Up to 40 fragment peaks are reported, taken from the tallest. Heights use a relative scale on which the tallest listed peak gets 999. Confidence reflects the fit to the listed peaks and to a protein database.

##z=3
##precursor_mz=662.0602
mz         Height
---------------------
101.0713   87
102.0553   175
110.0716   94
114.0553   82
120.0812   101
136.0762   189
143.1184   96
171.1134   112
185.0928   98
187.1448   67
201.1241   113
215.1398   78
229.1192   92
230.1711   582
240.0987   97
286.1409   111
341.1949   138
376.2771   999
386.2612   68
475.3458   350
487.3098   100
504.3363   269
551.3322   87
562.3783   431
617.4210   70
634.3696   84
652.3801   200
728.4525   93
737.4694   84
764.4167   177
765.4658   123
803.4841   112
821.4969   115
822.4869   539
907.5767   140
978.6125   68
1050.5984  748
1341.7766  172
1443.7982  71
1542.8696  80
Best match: [Acetyl]-AARPITLGIDLGTTSVK[TMT6plex]
Certainty: 99%
Precursor mass error: +1.0 ppm
Intensity explained: 73%
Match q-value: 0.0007
Organism: Homo sapiens
Measured neutral mass: 1983.159 Da
Residues the ladder does not order: P4-I5, I9-D10, G12-T14
Annotated peaks: {"376.2771": "y1", "475.3458": "y2", "562.3783": "y3", "821.4969": "y6", "114.0553": "b1", "185.0928": "b2", "341.1949": "b3", "551.3322": "b5", "652.3801": "b6", "765.4658": "b7", "822.4869": "b8", "1050.5984": "b10", "803.4841": "y6-H2O", "634.3696": "b6-H2O", "737.4694": "a7", "143.1184": "internal-LG-CO", "171.1134": "internal-LG", "187.1448": "internal-IT-CO", "201.1241": "internal-ID-CO", "215.1398": "internal-IT", "229.1192": "internal-ID", "286.1409": "internal-GID", "230.1711": "intact tag"}

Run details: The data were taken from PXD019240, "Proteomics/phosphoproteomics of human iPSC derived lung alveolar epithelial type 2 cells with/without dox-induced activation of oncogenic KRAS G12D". The specimen is from Homo sapiens. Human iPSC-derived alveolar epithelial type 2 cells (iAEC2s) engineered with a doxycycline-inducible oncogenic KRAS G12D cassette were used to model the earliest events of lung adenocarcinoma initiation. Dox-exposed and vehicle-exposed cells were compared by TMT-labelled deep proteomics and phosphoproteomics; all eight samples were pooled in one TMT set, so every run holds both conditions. Digestion was done with trypsin. Acquired on Q Exactive HF-X. These are deconvoluted peaks, so an ion of higher charge, the precursor included, can appear at its 1+ m/z.